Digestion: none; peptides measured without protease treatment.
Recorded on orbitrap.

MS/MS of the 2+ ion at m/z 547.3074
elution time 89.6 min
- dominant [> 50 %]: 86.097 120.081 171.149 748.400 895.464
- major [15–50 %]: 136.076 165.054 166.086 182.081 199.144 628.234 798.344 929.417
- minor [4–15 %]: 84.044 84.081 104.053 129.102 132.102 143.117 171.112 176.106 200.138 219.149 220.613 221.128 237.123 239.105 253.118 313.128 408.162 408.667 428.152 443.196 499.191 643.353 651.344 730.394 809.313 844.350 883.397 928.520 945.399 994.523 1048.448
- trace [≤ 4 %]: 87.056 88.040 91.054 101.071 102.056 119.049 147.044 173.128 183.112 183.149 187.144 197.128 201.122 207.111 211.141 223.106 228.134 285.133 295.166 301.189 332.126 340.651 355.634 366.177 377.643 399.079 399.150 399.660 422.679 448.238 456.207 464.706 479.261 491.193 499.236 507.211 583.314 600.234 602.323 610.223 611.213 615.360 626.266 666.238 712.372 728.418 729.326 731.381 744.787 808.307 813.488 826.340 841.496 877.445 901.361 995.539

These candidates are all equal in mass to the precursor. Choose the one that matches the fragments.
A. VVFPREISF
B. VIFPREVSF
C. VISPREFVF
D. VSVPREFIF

A: VVFPREISF.

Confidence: very strong
Fragment ions:
m/z 120.081: immonium F
m/z 895.464: y7
m/z 86.097: immonium L/I
m/z 748.400: y6
m/z 171.149: a2
m/z 199.144: b2
m/z 166.086: y1
m/z 253.118: y2
m/z 730.394: y6-H2O
m/z 994.523: y8
m/z 928.520: b8
m/z 84.044: immonium E-H2O
m/z 651.344: y5
m/z 102.056: immonium E
m/z 173.128: IS-CO internal
m/z 841.496: b7
m/z 731.381: y6-NH3
m/z 183.112: IS-H2O internal
m/z 201.122: IS internal
m/z 877.445: y7-H2O
m/z 728.418: b6
m/z 448.238: y7++